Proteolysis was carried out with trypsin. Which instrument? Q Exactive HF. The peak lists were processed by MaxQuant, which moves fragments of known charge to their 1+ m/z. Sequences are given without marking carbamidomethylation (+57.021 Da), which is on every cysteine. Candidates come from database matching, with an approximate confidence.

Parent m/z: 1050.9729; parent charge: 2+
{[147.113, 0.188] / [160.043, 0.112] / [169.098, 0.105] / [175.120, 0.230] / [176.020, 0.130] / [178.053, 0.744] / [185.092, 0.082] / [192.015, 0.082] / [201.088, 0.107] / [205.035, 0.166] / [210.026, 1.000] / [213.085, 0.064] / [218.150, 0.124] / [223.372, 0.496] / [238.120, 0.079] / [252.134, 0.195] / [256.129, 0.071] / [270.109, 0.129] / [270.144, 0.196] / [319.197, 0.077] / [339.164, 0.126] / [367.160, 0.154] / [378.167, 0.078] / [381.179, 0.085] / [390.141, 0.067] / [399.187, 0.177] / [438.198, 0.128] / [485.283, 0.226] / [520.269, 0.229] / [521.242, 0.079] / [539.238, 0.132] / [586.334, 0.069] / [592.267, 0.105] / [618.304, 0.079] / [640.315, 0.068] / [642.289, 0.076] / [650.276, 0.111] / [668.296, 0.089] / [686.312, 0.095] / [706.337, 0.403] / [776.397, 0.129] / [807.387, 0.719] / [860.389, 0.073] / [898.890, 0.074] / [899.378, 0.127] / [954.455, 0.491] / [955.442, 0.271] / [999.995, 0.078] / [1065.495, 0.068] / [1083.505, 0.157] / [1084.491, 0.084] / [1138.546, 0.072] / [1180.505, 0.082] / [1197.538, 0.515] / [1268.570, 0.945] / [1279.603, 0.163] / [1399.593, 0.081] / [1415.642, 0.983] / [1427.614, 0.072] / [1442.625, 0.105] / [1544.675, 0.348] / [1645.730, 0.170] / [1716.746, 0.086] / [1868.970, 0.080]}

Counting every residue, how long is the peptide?
Length: 20 residues.

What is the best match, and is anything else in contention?
EASPATEFANEFTGENSTAK
Confidence: 0.99
Lower-ranked matches: nothing close

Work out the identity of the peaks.
- y13, 1415.642
- y12, 1268.570
- y8, 807.387
- y11, 1197.538
- y9, 954.455
- y7, 706.337
- y14, 1544.675
- y5, 520.269
- PAT internal, 270.144
- PAT-H2O internal, 252.134
- y1, 147.113
- PATE internal, 399.187
- y15, 1645.730
- y10, 1083.505
- b4-H2O, 367.160
- b6-H2O, 539.238
- b3-H2O, 270.109
- b5-H2O, 438.198
- y2, 218.150
- b2, 201.088
- PA internal, 169.098
- b7, 686.312
- b7-H2O, 668.296
- y16, 1716.746
- y11-NH3, 1180.505
- SP internal, 185.092
- ASP-H2O internal, 238.120
- TEF internal, 378.167
- y3, 319.197
- y17-NH3^2+, 898.890
- ASP internal, 256.129
- y10-H2O, 1065.495

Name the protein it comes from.
Choline-phosphate cytidylyltransferase (PCT1, P13259, Saccharomyces cerevisiae), residues 344 to 363.